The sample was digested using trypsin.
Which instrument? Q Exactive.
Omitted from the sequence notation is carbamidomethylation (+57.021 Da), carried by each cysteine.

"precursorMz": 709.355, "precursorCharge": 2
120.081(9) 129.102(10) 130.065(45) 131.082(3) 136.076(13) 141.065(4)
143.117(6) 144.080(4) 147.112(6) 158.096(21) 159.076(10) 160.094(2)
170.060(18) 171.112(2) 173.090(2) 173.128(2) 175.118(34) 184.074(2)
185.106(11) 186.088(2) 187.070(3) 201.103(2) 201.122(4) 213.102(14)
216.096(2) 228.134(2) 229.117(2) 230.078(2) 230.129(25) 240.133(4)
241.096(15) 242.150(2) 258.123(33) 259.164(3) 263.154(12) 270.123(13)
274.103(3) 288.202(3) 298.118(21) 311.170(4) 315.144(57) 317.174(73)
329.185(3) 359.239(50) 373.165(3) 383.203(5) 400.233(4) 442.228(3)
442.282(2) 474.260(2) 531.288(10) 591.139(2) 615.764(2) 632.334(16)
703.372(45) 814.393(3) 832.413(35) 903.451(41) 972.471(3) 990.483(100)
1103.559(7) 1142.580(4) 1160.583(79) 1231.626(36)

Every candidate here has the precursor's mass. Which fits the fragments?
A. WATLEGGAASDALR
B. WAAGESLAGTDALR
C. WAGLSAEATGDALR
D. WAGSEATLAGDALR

Choice C, WAGLSAEATGDALR. Matched b and y ions: 9 for A, 9 for B, 14 for C and 10 for D.

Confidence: very high, 99%
Fragment matches:
175.118: y1
288.202: y2
359.239: y3
531.288: y5
632.334: y6
703.372: y7
832.413: y8
903.451: y9
990.483: y10
1103.559: y11
1160.583: y12
1231.626: y13
258.123: b2
315.144: b3
972.471: y10-H2O
1142.580: y12-H2O
230.129: a2
131.082: internal-SA-CO
141.065: internal-SA-H2O
143.117: internal-GL-CO
159.076: internal-SA
171.112: internal-GL
173.090: internal-AT
173.128: internal-LS-CO
187.070: internal-DA
201.122: internal-LS
242.150: internal-AGL
274.103: internal-TGD